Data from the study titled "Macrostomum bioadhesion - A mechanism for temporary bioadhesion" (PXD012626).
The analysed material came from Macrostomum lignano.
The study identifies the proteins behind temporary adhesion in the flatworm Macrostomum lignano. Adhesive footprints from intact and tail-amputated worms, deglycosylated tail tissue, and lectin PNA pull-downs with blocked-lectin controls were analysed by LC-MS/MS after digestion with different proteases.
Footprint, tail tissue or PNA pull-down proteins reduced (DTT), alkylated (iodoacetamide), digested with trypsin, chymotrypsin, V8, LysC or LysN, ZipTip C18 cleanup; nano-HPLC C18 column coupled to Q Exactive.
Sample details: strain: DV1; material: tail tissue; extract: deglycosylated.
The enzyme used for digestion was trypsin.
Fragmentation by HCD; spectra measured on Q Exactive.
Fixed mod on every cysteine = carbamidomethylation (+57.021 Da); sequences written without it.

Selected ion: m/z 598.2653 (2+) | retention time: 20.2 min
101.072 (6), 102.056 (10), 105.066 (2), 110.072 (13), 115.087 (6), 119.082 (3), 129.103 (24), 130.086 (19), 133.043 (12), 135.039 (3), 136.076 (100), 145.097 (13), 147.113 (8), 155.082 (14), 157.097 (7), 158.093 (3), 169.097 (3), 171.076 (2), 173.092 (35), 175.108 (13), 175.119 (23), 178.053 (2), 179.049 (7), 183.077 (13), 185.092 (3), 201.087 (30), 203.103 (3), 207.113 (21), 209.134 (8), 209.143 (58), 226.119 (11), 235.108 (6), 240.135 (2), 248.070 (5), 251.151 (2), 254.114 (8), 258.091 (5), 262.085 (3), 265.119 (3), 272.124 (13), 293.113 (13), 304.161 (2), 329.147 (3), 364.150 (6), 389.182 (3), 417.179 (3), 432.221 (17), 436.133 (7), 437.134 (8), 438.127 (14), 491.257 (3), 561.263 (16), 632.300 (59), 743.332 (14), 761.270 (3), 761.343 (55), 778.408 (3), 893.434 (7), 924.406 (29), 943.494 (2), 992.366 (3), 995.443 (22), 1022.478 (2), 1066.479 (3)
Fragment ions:
imm. Y: 136.076
y5: 632.300
y6: 761.343
a2: 173.092
b2: 201.087
y7: 924.406
y1: 175.119
y8: 995.443
int AY-CO: 207.113
y3: 432.221
y4: 561.263
y6-H2O: 743.332
int YE: 293.113
b3: 272.124
b2-H2O: 183.077
a1: 102.056
b3-H2O: 254.114
int AYE: 364.150
int AY: 235.108
imm. Q: 101.072
y1-NH3: 158.093
b4-H2O: 417.179
int YE-CO: 265.119
int AEQ: 329.147
y9: 1066.479
y2: 304.161
Suggested sequence: EAAYEAEQER, near certain, 99%
PTMs: none | Precursor error: +0.6 ppm | Share of listed intensity explained: 62% | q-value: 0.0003 | Observed mass: 1194.516 Da | Residues whose order the peaks leave open: none